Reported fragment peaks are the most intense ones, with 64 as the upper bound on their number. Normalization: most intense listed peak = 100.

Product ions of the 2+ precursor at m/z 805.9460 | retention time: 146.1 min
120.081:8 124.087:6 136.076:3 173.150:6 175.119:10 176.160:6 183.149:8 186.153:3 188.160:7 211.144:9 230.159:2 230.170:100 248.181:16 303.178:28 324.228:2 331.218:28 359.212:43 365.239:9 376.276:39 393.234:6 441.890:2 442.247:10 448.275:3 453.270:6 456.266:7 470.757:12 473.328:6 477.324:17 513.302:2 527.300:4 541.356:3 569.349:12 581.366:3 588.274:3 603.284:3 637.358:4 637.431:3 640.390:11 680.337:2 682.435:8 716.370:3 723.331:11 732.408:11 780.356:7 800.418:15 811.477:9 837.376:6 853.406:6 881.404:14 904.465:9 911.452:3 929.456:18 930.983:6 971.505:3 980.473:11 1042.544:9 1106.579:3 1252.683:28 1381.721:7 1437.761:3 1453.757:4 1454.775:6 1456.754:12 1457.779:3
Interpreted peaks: 230.170 cleaved tag, 359.212 b1, 376.276 y1, 331.218 a1, 1252.683 y8, 929.456 y5, 477.324 y2, 800.418 y4, 569.349 b3, 640.390 y3, 811.477 b5, 1042.544 y6, 682.435 b4, 456.266 b2, 453.270 PLLE internal, 971.505 b6, 136.076 Y immonium, 541.356 a3, 911.452 y5-H2O, 324.228 PLL internal
Best candidate: [TMT6plex]-EPLLEC[Carbamidomethyl]YTK[TMT6plex]
ID confidence: 99%
Mods: a TMT 6/10/11-plex tag on the N-terminus, carbamidomethylation on C6 and a TMT 6/10/11-plex tag on K9 | Elemental formula: C67[13C]8H121N13[15N]2O21S | Taxon: Homo sapiens

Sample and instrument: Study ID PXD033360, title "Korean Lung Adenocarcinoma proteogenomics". Biological source: Homo sapiens. Sample conditions: material: lung tissue; clinical group: never-smoker lung adenocarcinoma without EGFR or ALK alteration; extract: tryptic peptides, high-pH reversed-phase fraction, global proteome; fraction: 14. The proteins were cleaved with trypsin. These are HCD spectra acquired on Q Exactive.